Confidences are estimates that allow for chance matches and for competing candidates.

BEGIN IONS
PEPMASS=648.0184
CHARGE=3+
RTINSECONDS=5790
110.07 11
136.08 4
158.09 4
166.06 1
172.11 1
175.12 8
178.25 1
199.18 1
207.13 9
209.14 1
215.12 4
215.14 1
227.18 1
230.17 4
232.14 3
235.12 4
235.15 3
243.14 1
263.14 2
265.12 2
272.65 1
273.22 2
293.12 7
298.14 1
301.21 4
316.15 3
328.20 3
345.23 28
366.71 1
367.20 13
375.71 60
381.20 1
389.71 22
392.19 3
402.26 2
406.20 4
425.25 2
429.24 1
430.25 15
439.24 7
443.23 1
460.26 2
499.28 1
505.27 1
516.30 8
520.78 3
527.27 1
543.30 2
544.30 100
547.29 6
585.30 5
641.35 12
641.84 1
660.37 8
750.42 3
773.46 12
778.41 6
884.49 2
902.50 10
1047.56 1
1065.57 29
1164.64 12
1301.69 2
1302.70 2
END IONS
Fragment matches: 110.07 [immonium H]; 136.08 [immonium Y]; 158.09 [y1-NH3]; 175.12 [y1]; 199.18 [internal LL-CO]; 207.13 [internal PH-CO]; 215.12 [y2-NH3]; 215.14 [internal EL-CO]; 227.18 [internal LL]; 230.17 [cleaved tag]; 232.14 [y2]; 235.12 [internal PH]; 235.15 [internal VY-CO]; 243.14 [internal EL]; 263.14 [internal VY]; 265.12 [internal YE-CO]; 273.22 [a1]; 293.12 [internal YE]; 298.14 [internal LSD-H2O]; 301.21 [b1]; 316.15 [internal LSD]; 328.20 [y3-NH3]; 345.23 [y3]; 381.20 [b5-NH3++]; 389.71 [b5++]; 392.19 [internal VYE]; 402.26 [a2]; 406.20 [internal YEL]; 429.24 [internal LLSD]; 430.25 [b2]; 439.24 [b6++]; 443.23 [y4-NH3]; 460.26 [y4]; 505.27 [internal VYEL]; 516.30 [a3]; 520.78 [b7++]; 527.27 [b3-NH3]; 544.30 [b3]; 547.29 [y5]; 585.30 [b8++]; 641.35 [b4]; 641.84 [b9++]; 660.37 [y6]; 750.42 [a5]; 773.46 [y7]; 778.41 [b5]; 884.49 [y8-H2O]; 902.50 [y8]; 1047.56 [y9-H2O]; 1065.57 [y9]; 1164.64 [y10]; 1301.69 [y11]; 1302.70 [y11 iso1]
ID: [+229.1629]-AENPHVYELLSDLGR (near certain, 99%)
PTMs: a TMT 6/10/11-plex tag on the N-terminus | Mass error: +9.0 ppm | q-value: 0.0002 | Order not fixed by the main ion series: none

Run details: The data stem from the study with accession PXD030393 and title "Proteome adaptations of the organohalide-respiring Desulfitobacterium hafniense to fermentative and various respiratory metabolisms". Sample source (organism): Desulfitobacterium hafniense DCB-2. Recorded for this sample: strain: DCB-2; material: cells; extract: OFF-Gel peptide fraction; fraction: 02. Protease for the digest: trypsin. Instrument: Orbitrap Fusion Lumos (fragmentation by HCD).